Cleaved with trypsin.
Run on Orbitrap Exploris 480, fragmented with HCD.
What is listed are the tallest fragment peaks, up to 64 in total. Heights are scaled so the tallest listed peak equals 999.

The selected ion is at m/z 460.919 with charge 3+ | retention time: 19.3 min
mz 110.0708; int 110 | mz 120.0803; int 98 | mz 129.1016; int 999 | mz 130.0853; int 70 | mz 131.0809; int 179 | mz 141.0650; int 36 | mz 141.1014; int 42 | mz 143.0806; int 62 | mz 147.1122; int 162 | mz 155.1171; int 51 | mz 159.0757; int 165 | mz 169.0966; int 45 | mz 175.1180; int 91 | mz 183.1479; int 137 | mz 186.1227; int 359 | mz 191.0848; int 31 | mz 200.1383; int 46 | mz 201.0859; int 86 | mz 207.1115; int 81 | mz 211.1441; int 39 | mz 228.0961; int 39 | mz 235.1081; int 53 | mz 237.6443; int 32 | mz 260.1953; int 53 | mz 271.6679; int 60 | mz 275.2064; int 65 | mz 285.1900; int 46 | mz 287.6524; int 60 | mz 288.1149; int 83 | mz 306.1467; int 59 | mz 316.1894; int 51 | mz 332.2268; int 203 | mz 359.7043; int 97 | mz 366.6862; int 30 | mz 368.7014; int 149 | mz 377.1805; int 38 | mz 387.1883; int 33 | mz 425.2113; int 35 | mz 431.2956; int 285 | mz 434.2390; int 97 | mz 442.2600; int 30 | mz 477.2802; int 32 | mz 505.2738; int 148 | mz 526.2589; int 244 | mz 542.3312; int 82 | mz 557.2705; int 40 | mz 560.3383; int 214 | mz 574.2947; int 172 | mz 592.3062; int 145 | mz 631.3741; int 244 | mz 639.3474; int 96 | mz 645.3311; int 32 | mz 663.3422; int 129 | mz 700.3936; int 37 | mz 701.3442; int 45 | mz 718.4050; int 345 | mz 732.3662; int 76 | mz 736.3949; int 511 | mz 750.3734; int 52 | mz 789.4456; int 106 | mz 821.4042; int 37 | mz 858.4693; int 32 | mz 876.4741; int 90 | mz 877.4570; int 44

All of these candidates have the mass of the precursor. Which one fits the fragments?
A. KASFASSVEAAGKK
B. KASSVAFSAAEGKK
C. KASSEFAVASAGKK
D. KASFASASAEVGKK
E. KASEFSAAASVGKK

KASFASASAEVGKK, choice D.

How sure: 99%
Assignments: imm F = 120.0803, y1-H2O = 129.1016, y1-NH3 = 130.0853, int. AS-CO = 131.0809, int. AS-H2O = 141.0650, y1 = 147.1122, int. AS = 159.0757, int. GK = 186.1227, b2 = 200.1383, int. AE = 201.0859, int. SF-CO = 207.1115, int. SF = 235.1081, y5-H2O²⁺ = 271.6679, y2 = 275.2064, int. VGK = 285.1900, b6-H2O²⁺ = 287.6524, int. SAE = 288.1149, y6²⁺ = 316.1894, y3 = 332.2268, y7²⁺ = 359.7043, b8-H2O²⁺ = 366.6862, int. ASFA = 377.1805, int. SAEV = 387.1883, y4 = 431.2956, b4 = 434.2390, a5 = 477.2802, b5 = 505.2738, y5-H2O = 542.3312, y5 = 560.3383, b6-H2O = 574.2947, b6 = 592.3062, y6 = 631.3741, b7-H2O = 645.3311, b7 = 663.3422, y7-H2O = 700.3936, y7 = 718.4050, b8-H2O = 732.3662, b8 = 750.3734, y8 = 789.4456, b9 = 821.4042, y9-H2O = 858.4693, y9 = 876.4741